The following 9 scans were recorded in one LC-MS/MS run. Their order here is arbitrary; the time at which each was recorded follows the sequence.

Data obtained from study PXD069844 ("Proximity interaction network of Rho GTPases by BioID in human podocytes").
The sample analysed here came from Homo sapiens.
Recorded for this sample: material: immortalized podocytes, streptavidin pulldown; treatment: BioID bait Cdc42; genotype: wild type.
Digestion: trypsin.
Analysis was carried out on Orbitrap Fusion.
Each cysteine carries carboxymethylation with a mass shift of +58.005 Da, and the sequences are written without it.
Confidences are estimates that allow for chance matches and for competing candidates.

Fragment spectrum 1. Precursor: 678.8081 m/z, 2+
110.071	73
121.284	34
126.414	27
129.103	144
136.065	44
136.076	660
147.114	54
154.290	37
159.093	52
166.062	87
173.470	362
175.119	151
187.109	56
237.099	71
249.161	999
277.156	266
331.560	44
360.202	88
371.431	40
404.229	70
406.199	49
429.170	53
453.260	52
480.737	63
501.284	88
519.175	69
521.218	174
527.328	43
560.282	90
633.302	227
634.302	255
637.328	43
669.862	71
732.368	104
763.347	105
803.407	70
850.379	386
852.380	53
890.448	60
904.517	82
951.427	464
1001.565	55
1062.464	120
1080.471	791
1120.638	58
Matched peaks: y1 175.12, y4 360.20, y5 521.22, y6 634.30, y7 763.35, y8 850.38, y9 951.43, y10 1080.47, b2 277.16, b3 406.20, y10-H2O 1062.46, a2 249.16, immonium Y 136.08
Proposed peptide: YIETSELCGGAR
Confidence in the match: 99%
Eluted at 73.3 min

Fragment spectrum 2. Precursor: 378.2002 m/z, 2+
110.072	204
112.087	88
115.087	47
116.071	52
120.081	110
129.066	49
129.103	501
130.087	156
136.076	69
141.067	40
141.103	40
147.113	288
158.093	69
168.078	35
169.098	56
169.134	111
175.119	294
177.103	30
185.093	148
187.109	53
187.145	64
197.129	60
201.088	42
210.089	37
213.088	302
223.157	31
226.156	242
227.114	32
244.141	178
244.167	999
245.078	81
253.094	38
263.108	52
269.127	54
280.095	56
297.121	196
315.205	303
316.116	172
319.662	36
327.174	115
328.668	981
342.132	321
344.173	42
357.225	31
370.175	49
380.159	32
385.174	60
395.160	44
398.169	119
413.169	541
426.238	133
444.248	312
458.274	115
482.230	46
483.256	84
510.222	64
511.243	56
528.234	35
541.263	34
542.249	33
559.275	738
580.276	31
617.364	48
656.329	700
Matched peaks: y1 147.11, y2 244.17, y3 315.21, y4 444.25, y5 559.28, y6 656.33, y6++ 328.67, b2 197.13, y1-H2O 129.10, y1-NH3 130.09, y2-H2O 226.16, y4-H2O 426.24, y5-H2O 541.26, y5-NH3 542.25, y6-H2O++ 319.66, a2 169.13, internal AP-CO 141.10, internal AP 169.10, internal PD-CO 185.09, internal EA 201.09, internal PD 213.09, internal DE 245.08, internal DEA 316.12, internal PDE 342.13, internal PDEA 413.17, internal PDEAP 510.22
Proposed peptide: VPDEAPK
Confidence in the match: 99%
Eluted at 29.5 min

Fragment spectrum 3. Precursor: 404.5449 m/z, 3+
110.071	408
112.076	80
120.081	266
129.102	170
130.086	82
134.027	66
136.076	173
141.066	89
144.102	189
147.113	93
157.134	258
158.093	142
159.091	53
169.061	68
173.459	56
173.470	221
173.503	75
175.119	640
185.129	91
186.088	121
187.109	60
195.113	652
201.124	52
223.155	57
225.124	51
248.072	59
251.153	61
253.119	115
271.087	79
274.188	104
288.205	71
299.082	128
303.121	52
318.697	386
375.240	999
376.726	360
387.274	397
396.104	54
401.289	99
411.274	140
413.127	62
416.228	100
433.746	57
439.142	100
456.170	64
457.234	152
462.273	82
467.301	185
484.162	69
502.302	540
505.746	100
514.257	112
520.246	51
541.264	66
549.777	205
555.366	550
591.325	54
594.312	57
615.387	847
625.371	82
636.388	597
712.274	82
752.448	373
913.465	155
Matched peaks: y1 175.12, y2 274.19, y3 387.27, y4 502.30, y5 615.39, y6 752.45, y6++ 376.73, y7 913.47, y7++ 457.23, y8++ 514.26, y9++ 549.78, b2 185.13, y1-NH3 158.09, y8-NH3++ 505.75, y9-NH3++ 541.26, a2 157.13, internal AN 186.09, internal HL-CO 223.16, internal HL 251.15, internal CH-CO 271.09, internal CH 299.08, internal NCH 413.13, internal ANCH 484.16, immonium H 110.07
Proposed peptide: LANCHLDLVR
Confidence in the match: 99%
Eluted at 70.0 min

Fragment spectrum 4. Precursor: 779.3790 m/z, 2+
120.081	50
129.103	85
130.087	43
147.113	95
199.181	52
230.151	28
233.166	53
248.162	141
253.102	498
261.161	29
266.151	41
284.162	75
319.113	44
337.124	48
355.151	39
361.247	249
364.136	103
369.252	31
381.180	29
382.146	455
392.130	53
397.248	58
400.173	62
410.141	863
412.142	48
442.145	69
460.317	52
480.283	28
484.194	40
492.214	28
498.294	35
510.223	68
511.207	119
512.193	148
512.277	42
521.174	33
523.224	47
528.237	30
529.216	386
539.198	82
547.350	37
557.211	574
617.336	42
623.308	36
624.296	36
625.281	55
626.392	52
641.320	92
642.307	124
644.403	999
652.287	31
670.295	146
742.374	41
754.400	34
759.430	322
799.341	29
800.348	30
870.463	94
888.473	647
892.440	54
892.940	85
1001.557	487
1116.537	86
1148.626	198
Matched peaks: y1 147.11, y2 248.16, y4 460.32, y5 547.35, y6 644.40, y7 759.43, y11++ 641.32, b6 799.34, y1-H2O 129.10, y1-NH3 130.09, y2-H2O 230.15, y6-H2O 626.39, internal TFC-H2O 392.13, internal PSLV 397.25, internal TFC 410.14, internal PSLVT 498.29, internal TFCL 523.22, immonium F 120.08, b6 M+1 800.35
Proposed peptide: FETFCLDPSLVTK
Confidence in the match: 95%
Eluted at 121.8 min

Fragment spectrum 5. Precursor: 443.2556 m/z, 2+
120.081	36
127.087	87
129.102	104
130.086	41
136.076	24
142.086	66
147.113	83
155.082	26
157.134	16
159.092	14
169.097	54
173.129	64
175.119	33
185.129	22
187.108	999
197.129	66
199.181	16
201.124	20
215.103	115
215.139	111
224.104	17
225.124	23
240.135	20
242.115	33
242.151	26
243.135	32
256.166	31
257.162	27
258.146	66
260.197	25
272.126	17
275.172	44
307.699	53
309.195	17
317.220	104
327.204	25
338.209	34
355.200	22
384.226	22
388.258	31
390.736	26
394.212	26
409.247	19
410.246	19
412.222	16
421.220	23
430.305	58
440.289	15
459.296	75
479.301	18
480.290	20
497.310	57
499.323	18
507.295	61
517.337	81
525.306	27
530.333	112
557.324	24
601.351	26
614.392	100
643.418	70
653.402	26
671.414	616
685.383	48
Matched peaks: y1 147.11, y2 260.20, y3 317.22, y4 430.31, y5 517.34, y6 614.39, y6++ 307.70, y7 671.41, b2 215.10, b3 272.13, y1-H2O 129.10, y1-NH3 130.09, y5-H2O 499.32, y7-H2O 653.40, y7-H2O++ 327.20, a2 187.11, internal GP-CO 127.09, internal GP 155.08, internal SL-CO 173.13, internal SL 201.12, internal GPS-H2O 224.10, internal SLG-H2O 240.14, internal GPS 242.12, internal SLG 258.15, internal GPSL 355.20
Proposed peptide: DVGPSLGLK
Confidence in the match: 99%
Eluted at 77.3 min

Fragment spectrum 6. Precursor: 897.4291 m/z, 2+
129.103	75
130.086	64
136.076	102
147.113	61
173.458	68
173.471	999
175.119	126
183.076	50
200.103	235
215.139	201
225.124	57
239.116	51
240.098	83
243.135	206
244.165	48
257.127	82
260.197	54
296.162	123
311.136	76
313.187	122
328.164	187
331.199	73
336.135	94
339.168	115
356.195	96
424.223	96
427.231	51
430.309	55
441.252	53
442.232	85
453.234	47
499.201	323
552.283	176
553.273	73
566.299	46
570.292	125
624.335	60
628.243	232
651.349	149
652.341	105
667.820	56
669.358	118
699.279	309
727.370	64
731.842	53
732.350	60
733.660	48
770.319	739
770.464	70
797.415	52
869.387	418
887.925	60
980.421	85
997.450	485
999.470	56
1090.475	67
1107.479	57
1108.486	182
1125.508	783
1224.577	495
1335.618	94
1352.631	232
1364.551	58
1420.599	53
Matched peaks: y1 175.12, y2 336.14, y3 499.20, y4 628.24, y5 699.28, y6 770.32, y7 869.39, y8 997.45, y9 1125.51, y10 1224.58, y11 1352.63, b2 243.14, b4 442.23, b5 570.29, b6 669.36, b7 797.42, y8-NH3 980.42, y9-NH3 1108.49, y11-NH3 1335.62, y11-H2O++ 667.82, y12-H2O++ 731.84, b2-H2O 225.12, b3-H2O 296.16, b4-H2O 424.22, b5-H2O 552.28, b6-H2O 651.35, b6-NH3 652.34, a2 215.14, internal AQ 200.10, internal QQ 257.13, internal LAQ 313.19, internal AQQ 328.16, internal QQV 356.20, internal AQQV 427.23, immonium Y 136.08
Proposed peptide: ELAQQVQQVAAEYCR
Confidence in the match: 99%
Eluted at 109.5 min

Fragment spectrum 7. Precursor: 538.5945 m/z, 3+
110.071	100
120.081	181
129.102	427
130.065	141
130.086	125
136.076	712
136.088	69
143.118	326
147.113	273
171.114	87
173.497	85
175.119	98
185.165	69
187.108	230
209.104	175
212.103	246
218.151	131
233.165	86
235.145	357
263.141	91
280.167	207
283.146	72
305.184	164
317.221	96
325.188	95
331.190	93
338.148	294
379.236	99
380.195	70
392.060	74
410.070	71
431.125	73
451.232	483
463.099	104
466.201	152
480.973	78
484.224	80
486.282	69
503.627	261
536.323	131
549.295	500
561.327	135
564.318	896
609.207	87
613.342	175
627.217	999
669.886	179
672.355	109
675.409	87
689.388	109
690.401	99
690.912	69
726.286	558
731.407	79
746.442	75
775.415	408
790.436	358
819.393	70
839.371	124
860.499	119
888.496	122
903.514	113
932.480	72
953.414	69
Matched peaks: y1 147.11, y2 218.15, y3 305.18, y4 466.20, y5 627.22, y6 726.29, y7 839.37, y8 953.41, b2 209.10, b3 338.15, b4 451.23, b5 564.32, b6++ 331.19, b7 775.42, b8 888.50, y1-H2O 129.10, y1-NH3 130.09, y5-H2O 609.21, a5 536.32, a8 860.50, internal PN 212.10, internal LPN 325.19, internal HEI 380.20, internal CCS-H2O 392.06, internal CCS 410.07, immonium H 110.07
Proposed peptide: AHEILPNLVCCSAK
Confidence in the match: 99%
Eluted at 91.1 min

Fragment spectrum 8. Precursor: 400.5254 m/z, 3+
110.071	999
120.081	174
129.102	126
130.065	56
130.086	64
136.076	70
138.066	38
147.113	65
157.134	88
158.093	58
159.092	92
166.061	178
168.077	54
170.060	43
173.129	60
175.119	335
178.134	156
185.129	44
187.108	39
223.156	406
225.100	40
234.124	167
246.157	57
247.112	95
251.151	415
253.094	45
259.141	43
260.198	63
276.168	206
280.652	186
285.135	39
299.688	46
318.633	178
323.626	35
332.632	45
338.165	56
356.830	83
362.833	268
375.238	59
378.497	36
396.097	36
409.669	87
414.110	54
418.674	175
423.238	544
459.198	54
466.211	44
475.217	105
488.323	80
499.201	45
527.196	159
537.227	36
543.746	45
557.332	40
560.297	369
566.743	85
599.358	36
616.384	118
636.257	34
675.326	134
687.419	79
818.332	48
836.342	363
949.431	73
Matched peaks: y1 175.12, y2 276.17, y3 423.24, y4 560.30, y4++ 280.65, y5 675.33, y5++ 338.17, y6 836.34, y6++ 418.67, y7 949.43, y7++ 475.22, y8++ 543.75, y8+++ 362.83, b2 251.15, y1-NH3 158.09, y2-NH3 259.14, y6-H2O 818.33, y6-H2O++ 409.67, y7-H2O++ 466.21, a2 223.16, internal DH-CO 225.10, internal DH 253.09, internal HF 285.14, internal CDH 414.11, internal HICD 527.20, immonium H 110.07, immonium F 120.08
Proposed peptide: LHICDHFTR
Confidence in the match: 99%
Eluted at 61.3 min

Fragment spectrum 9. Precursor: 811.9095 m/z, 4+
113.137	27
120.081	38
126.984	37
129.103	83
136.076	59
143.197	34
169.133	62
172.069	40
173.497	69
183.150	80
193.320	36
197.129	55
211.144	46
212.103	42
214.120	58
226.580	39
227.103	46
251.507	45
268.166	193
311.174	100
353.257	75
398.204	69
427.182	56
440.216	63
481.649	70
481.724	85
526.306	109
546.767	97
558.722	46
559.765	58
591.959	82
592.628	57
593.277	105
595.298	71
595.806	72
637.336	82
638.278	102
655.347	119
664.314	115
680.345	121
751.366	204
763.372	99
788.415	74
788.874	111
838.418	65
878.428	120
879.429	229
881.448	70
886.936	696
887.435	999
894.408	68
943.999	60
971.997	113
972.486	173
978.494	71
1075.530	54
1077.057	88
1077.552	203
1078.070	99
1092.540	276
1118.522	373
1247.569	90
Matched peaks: y5 593.28, y6 664.31, y10 1118.52, y10++ 559.77, y11 1247.57, y14++ 788.87, y15++ 838.42, y16++ 886.94, y18++ 972.00, y20++ 1077.06, b4 427.18, b6 638.28, b7 751.37, b8 879.43, b9 978.49, b10 1092.54, y16-NH3++ 878.43, internal PV-CO 169.13, internal PL-CO 183.15, internal PV 197.13, internal PL 211.14, internal PN 212.10, internal VN 214.12, internal PE 227.10, internal PLG 268.17, internal VNP 311.17, internal PVNS 398.20, internal PVNSK 526.31, internal PVNSKE 655.35, y16++ M+1 887.44, y20++ M+1 1077.55
Proposed peptide: APEEPNIQVNPLGIPVNSKEPEEVATCVGR
Confidence in the match: 98%
Eluted at 114.6 min